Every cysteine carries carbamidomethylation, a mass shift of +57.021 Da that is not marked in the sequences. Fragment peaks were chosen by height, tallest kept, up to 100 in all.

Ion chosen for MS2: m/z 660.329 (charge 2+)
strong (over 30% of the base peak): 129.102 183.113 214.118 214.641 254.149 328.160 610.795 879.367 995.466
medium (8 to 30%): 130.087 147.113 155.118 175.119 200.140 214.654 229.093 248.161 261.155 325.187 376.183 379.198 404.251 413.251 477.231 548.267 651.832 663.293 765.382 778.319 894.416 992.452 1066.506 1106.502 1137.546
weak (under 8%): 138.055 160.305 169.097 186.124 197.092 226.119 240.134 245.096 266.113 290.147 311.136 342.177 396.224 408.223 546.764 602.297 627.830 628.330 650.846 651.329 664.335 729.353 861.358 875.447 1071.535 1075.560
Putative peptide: (+26.02)-VGAATETEMKEK
Assignment confidence: 0.40
Assignments:
- 129.102: y1-H2O
- 130.087: y1-NH3
- 147.113: y1
- 155.118: a2
- 183.113: b2
- 254.149: b3
- 325.187: b4
- 404.251: y3
- 408.223: b5-H2O
- 651.329: prec-H2O 2+
- 664.335: y5
- 765.382: y6
- 894.416: y7
- 995.466: y8
- 1066.506: y9
- 1137.546: y10

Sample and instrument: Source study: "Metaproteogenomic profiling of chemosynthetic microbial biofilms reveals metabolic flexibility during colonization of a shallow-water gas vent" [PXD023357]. Metaproteogenomic study of filamentous chemosynthetic microbial biofilms at a shallow-water CO2/H2S gas vent, comparing a young biofilm (grown 4 days on glass slides) with an established filament community on rocks. One sample of each stage was analysed by label-free metaproteomics, with metagenomes used for protein identification. Proteins were cut into peptides with trypsin.